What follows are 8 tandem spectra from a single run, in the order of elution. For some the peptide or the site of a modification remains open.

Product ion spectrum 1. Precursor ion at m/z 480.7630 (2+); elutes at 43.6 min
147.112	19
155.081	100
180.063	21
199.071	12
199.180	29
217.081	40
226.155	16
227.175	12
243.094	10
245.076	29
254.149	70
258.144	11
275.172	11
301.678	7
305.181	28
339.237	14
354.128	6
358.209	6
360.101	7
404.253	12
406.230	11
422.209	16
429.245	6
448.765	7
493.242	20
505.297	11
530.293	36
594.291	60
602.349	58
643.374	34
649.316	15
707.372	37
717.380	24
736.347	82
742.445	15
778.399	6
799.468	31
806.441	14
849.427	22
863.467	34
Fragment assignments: none
Top hit: none found
Observed mass: 959.511 Da

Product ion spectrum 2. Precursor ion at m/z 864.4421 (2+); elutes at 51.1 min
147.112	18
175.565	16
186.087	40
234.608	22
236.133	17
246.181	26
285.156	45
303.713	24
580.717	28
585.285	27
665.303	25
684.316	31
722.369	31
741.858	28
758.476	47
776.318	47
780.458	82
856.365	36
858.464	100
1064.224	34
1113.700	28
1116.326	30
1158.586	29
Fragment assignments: none
Top hit: not identified
Observed mass: 1726.870 Da

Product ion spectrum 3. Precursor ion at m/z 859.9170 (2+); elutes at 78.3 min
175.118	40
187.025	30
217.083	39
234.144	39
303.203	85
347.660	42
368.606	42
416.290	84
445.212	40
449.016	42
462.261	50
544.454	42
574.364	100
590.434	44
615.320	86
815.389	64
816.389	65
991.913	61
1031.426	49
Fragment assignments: none
Top hit: none found
Observed mass: 1717.819 Da

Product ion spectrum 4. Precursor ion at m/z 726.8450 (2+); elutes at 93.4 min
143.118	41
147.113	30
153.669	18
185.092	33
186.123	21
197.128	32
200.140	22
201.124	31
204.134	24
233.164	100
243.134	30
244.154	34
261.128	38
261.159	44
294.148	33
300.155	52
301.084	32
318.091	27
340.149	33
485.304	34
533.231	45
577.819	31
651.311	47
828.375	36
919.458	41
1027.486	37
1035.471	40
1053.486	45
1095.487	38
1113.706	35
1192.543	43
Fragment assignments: none
Top hit: unknown
Observed mass: 1451.675 Da

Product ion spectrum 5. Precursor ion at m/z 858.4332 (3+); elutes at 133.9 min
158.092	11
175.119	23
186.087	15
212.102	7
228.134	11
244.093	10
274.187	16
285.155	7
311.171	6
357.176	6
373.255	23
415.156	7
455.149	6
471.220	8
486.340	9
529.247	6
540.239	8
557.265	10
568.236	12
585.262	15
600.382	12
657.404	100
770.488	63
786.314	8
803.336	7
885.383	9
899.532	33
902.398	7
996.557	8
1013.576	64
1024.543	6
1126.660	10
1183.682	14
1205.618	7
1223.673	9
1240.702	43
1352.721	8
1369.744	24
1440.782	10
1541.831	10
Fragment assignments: none
Top hit: no peptide assigned
Observed mass: 2572.278 Da

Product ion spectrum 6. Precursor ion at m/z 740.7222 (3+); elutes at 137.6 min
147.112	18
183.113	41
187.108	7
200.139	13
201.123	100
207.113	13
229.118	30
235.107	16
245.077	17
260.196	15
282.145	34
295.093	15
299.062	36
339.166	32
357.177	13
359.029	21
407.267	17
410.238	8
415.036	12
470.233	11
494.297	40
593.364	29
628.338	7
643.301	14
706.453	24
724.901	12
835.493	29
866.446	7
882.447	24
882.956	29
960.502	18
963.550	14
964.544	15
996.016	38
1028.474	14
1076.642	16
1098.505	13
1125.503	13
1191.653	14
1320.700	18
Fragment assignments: none
Top hit: unidentified
Observed mass: 2219.145 Da

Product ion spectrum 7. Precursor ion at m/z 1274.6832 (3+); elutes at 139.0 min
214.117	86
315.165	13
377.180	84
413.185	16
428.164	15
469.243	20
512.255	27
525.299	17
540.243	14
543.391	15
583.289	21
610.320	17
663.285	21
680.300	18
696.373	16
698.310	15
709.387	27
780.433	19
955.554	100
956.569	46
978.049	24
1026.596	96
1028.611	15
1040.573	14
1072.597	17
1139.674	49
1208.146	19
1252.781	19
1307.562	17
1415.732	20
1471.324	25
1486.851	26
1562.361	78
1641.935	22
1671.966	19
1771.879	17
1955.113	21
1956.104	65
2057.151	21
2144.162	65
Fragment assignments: none
Top hit: no reliable match
Observed mass: 3821.028 Da

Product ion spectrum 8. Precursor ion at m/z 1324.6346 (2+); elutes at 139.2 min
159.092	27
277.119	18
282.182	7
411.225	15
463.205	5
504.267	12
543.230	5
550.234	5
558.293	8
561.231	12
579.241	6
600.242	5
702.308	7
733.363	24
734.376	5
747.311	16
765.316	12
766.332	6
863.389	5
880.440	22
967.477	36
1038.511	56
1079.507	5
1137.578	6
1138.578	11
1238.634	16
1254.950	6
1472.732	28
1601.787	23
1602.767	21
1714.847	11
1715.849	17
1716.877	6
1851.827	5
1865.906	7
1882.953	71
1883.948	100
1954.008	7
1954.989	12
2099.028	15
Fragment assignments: none
Top hit: unidentified
Observed mass: 2647.255 Da

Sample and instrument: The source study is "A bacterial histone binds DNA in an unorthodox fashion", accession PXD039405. Experimental condition: organism: Bdellovibrio bacteriovorus; material: cells; extract: whole cell extract; method: Q Exactive, HCD, 120 min gradient. The digest was prepared with trypsin. Fragmentation was done with HCD.